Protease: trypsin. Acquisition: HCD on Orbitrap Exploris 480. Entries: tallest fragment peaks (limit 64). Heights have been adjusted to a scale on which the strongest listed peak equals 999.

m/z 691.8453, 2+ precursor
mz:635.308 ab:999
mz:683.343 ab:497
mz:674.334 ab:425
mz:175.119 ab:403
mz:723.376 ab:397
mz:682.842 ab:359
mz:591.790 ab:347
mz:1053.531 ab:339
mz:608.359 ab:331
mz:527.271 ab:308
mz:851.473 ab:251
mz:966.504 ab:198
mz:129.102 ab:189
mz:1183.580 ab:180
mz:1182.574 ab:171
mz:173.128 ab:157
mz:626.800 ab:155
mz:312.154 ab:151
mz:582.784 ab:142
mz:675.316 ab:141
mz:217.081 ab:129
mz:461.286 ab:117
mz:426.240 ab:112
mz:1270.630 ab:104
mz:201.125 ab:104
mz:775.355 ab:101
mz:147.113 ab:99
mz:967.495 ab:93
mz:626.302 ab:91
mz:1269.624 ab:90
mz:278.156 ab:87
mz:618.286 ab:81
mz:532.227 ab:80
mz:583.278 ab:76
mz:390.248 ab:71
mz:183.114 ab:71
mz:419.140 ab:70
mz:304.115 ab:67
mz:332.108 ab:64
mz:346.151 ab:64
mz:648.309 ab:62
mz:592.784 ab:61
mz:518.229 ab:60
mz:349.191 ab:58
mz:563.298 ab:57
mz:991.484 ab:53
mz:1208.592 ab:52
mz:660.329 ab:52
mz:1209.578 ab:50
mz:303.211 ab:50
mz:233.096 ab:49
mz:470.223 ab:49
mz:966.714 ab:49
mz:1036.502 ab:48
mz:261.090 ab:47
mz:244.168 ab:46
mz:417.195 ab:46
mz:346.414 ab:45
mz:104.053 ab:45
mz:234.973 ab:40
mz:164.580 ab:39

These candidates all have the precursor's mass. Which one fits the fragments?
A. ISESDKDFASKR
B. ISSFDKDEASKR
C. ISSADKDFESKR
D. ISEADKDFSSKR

A

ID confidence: 0.90
Interpreted peaks: 173.128 a2; 175.119 y1; 183.114 b2-H2O; 201.125 b2; 217.081 int. SE; 303.211 y2; 304.115 int. SES; 312.154 b3-H2O; 332.108 int. ESD; 390.248 y3; 417.195 b4; 419.140 int. SESD; 426.240 y7++; 461.286 y4; 527.271 y9++; 532.227 b5; 582.784 y10-H2O++; 583.278 y10-NH3++; 591.790 y10++; 608.359 y5; 626.302 y11-H2O++; 626.800 y11-NH3++; 635.308 y11++; 660.329 b6; 682.842 prec-H2O++; 683.343 prec-NH3++; 723.376 y6; 775.355 b7; 851.473 y7; 966.504 y8; 1036.502 y9-NH3; 1053.531 y9; 1182.574 y10; 1183.580 y10 isotope; 1208.592 b11; 1269.624 y11; 1270.630 y11 isotope